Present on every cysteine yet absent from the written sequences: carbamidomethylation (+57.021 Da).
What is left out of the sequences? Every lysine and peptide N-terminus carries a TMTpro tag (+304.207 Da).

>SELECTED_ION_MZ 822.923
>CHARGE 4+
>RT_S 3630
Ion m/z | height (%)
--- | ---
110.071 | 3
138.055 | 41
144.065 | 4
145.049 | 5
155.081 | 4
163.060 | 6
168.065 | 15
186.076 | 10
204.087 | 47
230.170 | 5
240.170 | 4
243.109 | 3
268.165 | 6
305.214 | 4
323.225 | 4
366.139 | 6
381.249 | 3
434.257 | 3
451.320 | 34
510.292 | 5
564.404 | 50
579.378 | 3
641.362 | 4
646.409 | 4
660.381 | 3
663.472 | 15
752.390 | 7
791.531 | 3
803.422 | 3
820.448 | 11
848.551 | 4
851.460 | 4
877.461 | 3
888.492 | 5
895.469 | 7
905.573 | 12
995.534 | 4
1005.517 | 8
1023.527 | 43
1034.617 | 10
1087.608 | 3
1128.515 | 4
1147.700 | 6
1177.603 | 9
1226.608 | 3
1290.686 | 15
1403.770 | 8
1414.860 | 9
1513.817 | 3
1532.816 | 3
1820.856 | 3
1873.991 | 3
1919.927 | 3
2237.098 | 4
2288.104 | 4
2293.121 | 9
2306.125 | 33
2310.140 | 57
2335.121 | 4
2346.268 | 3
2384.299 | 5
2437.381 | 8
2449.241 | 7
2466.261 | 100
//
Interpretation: no reliable match
Observed mass: 3287.663 Da

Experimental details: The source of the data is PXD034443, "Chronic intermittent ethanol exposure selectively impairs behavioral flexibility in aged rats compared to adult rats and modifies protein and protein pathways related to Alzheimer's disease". Sample: Rattus norvegicus. Recorded for this sample: material: hippocampus; time: young adult (8 weeks old at start); tmt mix: ethanol gavage and water gavage rats; fraction: 24. Proteolysis: trypsin. Which instrument? Q Exactive HF.